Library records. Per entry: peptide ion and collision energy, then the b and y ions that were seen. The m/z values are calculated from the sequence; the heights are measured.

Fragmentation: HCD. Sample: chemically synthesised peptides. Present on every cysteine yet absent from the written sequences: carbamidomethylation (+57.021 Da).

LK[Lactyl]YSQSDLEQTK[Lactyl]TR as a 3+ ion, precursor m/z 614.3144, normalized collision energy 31
175.1190:278 = y_1+
276.1666:416 = y_2+
289.1689:69 = y_4++
314.2074:565 = b_2+
346.6843:105 = b_5++
390.2003:20 = b_6++
447.7138:7 = b_7++
476.2827:299 = y_3+
477.2708:316 = b_3+
564.3028:228 = b_4+
577.3304:529 = y_4+
683.3303:76 = b_11++
692.3614:272 = b_5+
705.3890:1000 = y_5+
779.3934:27 = b_6+
833.9122:29 = b_13++
834.4316:522 = y_6+
894.4203:449 = b_7+
947.5156:168 = y_7+
1007.5044:31 = b_8+
1062.5426:15 = y_8+
1136.5470:3 = b_9+
1149.5746:13 = y_9+

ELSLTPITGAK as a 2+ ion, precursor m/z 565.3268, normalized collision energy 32
147.1128:117 = y_1+
218.1499:21 = y_2+
243.1339:121 = b_2+
245.1552:21 = y_5++
275.1714:99 = y_3+
293.6816:53 = y_6++
330.1660:65 = b_3+
344.2054:38 = y_7++
376.2191:220 = y_4+
443.2500:28 = b_4+
489.3031:43 = y_5+
586.3559:1000 = y_6+
687.4036:431 = y_7+
800.4876:243 = y_8+
887.5197:520 = y_9+
1000.6037:4 = y_10+

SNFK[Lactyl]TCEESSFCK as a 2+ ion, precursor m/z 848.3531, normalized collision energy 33
147.1128:266 = y_1+
202.0822:1000 = b_2+
349.1506:309 = b_3+
405.6762:425 = b_6++
549.2667:79 = b_4+
1608.6669:112 = y_12+

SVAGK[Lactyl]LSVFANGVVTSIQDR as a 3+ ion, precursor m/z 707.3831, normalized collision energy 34
175.1190:276 = y_1+
187.1077:207 = b_2+
258.1448:109 = b_3+
290.1459:60 = y_2+
418.2045:144 = y_3+
515.2824:63 = b_5+
531.2885:156 = y_4+
602.3220:57 = b_12++
618.3206:415 = y_5+
628.3665:42 = b_6+
719.3682:865 = y_6+
818.4366:1000 = y_7+
917.5051:92 = y_8+
974.5266:151 = y_9+
1032.5724:49 = b_10+
1088.5695:117 = y_10+
1159.6066:38 = y_11+
1203.6368:133 = b_12+
1306.6750:47 = y_12+

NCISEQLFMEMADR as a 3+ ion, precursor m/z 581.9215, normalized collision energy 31
175.1190:806 = y_1+
181.0951:34 = y_3++
275.0808:127 = b_2+
290.1459:233 = y_2+
311.1367:159 = y_5++
361.1830:195 = y_3+
388.1649:226 = b_3+
475.1969:58 = b_4+
492.2235:300 = y_4+
621.2661:575 = y_5+
735.3418:79 = y_12++
752.3066:1000 = y_6+
845.3822:33 = b_7+
899.3750:215 = y_7+
1012.4590:19 = y_8+
1123.4911:22 = b_9+

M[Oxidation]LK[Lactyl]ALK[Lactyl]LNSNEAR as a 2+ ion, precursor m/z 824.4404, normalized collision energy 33
175.1190:220 = y_1+
246.1561:114 = y_2+
261.1267:66 = b_2+
375.1987:42 = y_3+
402.2039:27 = y_7++
461.2428:646 = b_3+
489.2416:46 = y_4+
532.2800:154 = b_4+
576.2736:115 = y_5+
645.3640:58 = b_5+
690.3165:380 = y_6+
803.4006:508 = y_7+
1003.5167:657 = y_8+
1116.6007:629 = y_9+
1187.6378:1000 = y_10+
1387.7540:426 = y_11+

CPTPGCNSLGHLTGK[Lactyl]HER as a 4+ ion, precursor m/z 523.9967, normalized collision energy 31
175.1190:642 = y_1+
221.1139:305 = y_3++
304.1616:202 = y_2+
349.6826:16 = y_5++
350.5211:51 = y_8+++
369.5282:73 = y_9+++
407.2229:120 = y_10+++
441.2205:259 = y_3+
456.1911:139 = b_4+
456.7485:100 = y_7++
513.2126:49 = b_5+
525.2780:1000 = y_8++
553.7887:535 = y_9++
610.3307:59 = y_10++
653.8467:123 = y_11++
673.2432:12 = b_6+
698.3580:220 = y_5+
710.8682:255 = y_12++
726.8215:84 = b_14++
787.2862:154 = b_7+
790.8835:15 = y_13++
799.4057:345 = y_6+
819.3943:89 = y_14++
895.4091:7 = b_16++
912.4897:192 = y_7+
1044.4237:10 = b_10+
1049.5487:25 = y_8+
1106.5702:35 = y_9+
1294.5667:46 = b_12+

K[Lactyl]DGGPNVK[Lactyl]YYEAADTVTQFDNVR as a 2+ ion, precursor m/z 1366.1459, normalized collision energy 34
175.1190:1000 = y_1+
316.1503:193 = b_2+
388.2303:424 = y_3+
503.2572:432 = y_4+
740.3574:273 = b_7+
778.3842:275 = y_6+
879.4319:303 = y_7+
1079.5480:515 = y_9+
1266.6001:247 = b_10+
1466.6798:322 = b_12+
1628.7551:246 = y_14+
1791.8184:354 = y_15+
1991.9346:283 = y_16+

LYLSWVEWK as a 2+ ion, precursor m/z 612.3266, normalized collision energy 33
147.1128:681 = y_1+
277.1547:966 = b_2+
333.1921:892 = y_2+
462.2347:392 = y_3+
561.3031:324 = y_4+
747.3824:447 = y_5+
834.4145:815 = y_6+
947.4985:1000 = y_7+
1110.5619:260 = y_8+